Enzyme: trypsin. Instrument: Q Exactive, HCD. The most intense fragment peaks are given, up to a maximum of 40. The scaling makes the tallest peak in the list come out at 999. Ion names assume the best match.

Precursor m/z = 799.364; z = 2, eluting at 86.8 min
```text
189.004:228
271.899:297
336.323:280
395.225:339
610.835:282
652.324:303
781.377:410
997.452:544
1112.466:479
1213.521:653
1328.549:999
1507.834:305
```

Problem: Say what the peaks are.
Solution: 395.225 -> y3 +TFK; 652.324 -> y6 +AGE; 781.377 -> y7 +E; 997.452 -> y9 +SE; 1112.466 -> y10 +D; 1213.521 -> y11 +T; 1328.549 -> y12 +D

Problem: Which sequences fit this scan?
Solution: VGLDTDSEEAGETFK (confidence 99%)